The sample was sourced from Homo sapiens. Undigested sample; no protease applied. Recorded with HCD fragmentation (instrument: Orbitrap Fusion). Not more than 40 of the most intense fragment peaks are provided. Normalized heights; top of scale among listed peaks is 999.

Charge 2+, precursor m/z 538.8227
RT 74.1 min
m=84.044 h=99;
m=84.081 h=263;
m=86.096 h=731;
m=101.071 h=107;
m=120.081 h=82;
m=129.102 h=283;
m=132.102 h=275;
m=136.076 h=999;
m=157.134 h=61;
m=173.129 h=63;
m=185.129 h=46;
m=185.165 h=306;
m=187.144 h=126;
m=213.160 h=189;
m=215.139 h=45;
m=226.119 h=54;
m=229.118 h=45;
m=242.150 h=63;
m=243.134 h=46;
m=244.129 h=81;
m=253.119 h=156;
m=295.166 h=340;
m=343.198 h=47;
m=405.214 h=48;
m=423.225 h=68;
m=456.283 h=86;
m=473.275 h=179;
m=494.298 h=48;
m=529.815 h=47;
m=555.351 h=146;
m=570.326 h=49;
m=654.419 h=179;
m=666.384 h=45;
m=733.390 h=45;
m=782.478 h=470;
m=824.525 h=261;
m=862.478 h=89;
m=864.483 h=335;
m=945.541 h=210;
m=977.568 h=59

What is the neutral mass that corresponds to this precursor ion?
1075.631 Da, from (m/z − 1.00728) × 2.

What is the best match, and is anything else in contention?
VLDKVVQYL
Match confidence: 0.99

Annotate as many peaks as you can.
84.044 = immonium Q-NH3, 84.081 = immonium K-NH3, 86.096 = immonium L/I, 101.071 = immonium Q, 132.102 = y1, 136.076 = immonium Y, 185.165 = a2, 213.160 = b2, 229.118 = internal LD, 244.129 = internal DK, 295.166 = y2, 343.198 = internal DKV, 405.214 = y3-H2O, 423.225 = y3, 456.283 = b4, 473.275 = b8^2, 529.815 = precursor-H2O^2, 555.351 = b5, 654.419 = b6, 782.478 = b7, 864.483 = y7, 945.541 = b8, 977.568 = y8